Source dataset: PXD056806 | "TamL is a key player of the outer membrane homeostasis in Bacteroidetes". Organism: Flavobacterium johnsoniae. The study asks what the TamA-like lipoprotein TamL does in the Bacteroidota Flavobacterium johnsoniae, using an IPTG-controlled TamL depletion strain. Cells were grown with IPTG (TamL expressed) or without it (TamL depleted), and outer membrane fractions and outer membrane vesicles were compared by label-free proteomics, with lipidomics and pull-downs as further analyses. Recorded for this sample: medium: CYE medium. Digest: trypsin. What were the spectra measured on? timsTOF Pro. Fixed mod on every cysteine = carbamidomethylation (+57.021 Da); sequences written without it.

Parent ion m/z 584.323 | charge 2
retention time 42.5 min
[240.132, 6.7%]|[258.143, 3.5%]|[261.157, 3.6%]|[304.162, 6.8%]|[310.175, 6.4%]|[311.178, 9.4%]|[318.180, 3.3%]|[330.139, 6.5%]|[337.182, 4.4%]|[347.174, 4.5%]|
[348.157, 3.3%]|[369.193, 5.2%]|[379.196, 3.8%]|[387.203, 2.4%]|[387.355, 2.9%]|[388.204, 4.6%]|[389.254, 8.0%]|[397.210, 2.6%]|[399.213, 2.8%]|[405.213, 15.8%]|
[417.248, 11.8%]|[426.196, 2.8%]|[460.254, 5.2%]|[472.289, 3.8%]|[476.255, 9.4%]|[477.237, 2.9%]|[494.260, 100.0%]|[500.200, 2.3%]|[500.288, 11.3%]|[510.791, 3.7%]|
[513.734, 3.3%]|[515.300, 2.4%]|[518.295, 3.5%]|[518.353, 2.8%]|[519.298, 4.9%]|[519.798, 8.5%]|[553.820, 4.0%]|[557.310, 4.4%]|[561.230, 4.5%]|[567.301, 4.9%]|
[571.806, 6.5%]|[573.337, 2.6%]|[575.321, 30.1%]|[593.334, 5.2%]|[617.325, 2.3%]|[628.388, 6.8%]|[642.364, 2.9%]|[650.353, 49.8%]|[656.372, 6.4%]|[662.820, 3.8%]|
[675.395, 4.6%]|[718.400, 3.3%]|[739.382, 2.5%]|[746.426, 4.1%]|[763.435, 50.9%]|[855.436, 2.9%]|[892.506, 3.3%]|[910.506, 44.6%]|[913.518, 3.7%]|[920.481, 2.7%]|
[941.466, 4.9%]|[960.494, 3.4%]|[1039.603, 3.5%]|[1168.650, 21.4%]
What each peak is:
- y_2, 310.175
- y_3, 397.210
- y_4, 494.260
- y_5, 593.334
- y_6, 650.353
- y_7, 763.435
- y_8, 910.506
- y_9²⁺, 519.798
- b_2, 258.143
- b_3, 405.213
- b_4, 518.295
- b_5, 575.321
- y_3-H2O, 379.196
- y_4-H2O, 476.255
- y_4-NH3, 477.237
- y_8-H2O, 892.506
- y_9-H2O²⁺, 510.791
- b_2-H2O, 240.132
- b_3-H2O, 387.203
- b_4-H2O, 500.288
- b_5-H2O, 557.310
- b_6-H2O, 656.372
- int FLG, 318.180
- int PSY, 348.157
- int KFL, 389.254
- int FLGV, 417.248
Match: EKFLGVPSYK [99%]
Modifications: none; Molecular formula: C56H86N12O15; Theoretical neutral mass: 1166.6336 Da; Explained intensity: 70%; Backbone bonds with an ion: 8 of 9; Observed mass: 1166.631 Da; Residues the ladder does not order: Y9-K10